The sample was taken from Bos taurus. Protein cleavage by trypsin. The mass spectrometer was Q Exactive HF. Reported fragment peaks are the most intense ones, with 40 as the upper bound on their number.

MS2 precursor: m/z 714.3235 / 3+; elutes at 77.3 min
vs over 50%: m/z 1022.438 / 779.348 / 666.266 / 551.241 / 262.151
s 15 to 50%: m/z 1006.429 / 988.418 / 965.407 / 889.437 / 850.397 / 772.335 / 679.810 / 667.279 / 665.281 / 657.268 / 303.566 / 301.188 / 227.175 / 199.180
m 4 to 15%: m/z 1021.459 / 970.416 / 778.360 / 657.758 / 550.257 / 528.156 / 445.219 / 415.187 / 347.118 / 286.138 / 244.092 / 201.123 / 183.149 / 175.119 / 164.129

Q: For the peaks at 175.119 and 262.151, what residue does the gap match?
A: Gap of 87.032 observed, consistent with residue mass 87.032 for serine (S).

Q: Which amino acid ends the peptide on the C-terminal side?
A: Arginine (R)

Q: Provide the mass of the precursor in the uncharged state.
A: Subtract 1.00728 from the m/z and multiply the result by 3: 2139.949 Da.

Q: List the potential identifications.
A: LLEDGEDFSLGDALDSSN(+0.98)SR, probability 0.98

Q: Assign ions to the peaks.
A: y1 (175.119), a2 (199.180), int(SL) (201.123), b2 (227.175), int(GDA) (244.092), y2 (262.151), int(LGD) (286.138), y5 (551.241), y6 (666.266), b7 (772.335), y7 (779.348), y8 (850.397), y9 (965.407), b9-H2O (988.418), b9 (1006.429), y10 (1022.438)

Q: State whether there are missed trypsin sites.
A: No, none.

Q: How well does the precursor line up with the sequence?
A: A theoretical m/z of 714.3221 puts the error at +2.0 ppm.